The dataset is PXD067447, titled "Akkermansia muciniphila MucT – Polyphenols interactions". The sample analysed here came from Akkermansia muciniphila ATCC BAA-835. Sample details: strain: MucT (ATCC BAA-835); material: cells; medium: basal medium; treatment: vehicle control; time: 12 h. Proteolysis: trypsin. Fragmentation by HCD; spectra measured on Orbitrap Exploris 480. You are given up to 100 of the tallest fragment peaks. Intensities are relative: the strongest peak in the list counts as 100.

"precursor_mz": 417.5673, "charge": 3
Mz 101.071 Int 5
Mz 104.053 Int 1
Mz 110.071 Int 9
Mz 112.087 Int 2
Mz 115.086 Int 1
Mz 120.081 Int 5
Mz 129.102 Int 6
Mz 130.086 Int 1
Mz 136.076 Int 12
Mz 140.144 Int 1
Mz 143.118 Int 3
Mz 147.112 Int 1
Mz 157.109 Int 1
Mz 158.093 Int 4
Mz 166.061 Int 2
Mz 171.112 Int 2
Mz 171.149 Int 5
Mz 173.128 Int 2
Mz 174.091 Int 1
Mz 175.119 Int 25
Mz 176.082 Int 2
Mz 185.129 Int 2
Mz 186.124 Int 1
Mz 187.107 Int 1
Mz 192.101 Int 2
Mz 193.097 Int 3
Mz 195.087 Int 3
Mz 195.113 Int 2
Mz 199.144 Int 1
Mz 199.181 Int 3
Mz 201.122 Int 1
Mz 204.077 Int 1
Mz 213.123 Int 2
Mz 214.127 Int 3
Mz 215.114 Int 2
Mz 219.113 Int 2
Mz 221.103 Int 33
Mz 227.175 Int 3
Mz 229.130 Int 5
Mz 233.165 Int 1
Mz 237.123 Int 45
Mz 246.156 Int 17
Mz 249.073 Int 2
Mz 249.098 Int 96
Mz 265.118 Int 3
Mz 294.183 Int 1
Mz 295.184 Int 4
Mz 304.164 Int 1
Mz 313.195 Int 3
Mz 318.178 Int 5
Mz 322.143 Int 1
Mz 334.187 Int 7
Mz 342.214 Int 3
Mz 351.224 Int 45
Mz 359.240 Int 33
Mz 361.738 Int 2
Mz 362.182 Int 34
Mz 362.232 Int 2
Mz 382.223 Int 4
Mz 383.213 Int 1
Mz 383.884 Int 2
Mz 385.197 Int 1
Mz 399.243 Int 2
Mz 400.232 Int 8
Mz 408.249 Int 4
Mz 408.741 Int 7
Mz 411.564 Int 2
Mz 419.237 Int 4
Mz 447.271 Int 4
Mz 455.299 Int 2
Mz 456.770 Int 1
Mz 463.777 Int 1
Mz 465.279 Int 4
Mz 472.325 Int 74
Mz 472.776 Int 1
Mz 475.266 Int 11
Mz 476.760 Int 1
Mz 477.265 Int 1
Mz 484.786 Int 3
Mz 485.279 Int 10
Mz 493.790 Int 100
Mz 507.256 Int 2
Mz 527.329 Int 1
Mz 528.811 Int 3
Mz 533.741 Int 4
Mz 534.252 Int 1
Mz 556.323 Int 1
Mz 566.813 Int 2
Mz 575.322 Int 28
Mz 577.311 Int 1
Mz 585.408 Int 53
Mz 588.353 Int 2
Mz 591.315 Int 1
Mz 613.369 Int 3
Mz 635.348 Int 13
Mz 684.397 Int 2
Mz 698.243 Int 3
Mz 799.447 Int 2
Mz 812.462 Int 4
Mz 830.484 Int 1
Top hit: TYGLDKRLER
Certainty: confident, 99%
Calculated mass: 1249.6779 Da | Intensity explained: 37% | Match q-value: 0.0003 | Protein match: Carbamoyltransferase (Amuc_1399, B2UKV0) | Protein positions: 583-592 | Observed mass: 1249.680 Da | Residues whose order the peaks leave open: K6-L8
Fragment annotation:
m/z 175.119: y1
m/z 304.164: y2
m/z 351.224: y5(2+)
m/z 408.741: y6(2+)
m/z 465.279: y7(2+)
m/z 493.790: y8(2+)
m/z 575.322: y9(2+)
m/z 383.884: y9(3+)
m/z 265.118: b2
m/z 322.143: b3
m/z 157.109: y1-18
m/z 158.093: y1-17
m/z 556.323: y4-17
m/z 799.447: y6-17
m/z 456.770: y7-17(2+)
m/z 484.786: y8-18(2+)
m/z 485.279: y8-17(2+)
m/z 566.813: y9-17(2+)
m/z 237.123: a2
m/z 411.564: precursor-18(3+)
m/z 400.232: internal DKR
m/z 527.329: internal KRLE
m/z 112.087: imm R-17
m/z 136.076: imm Y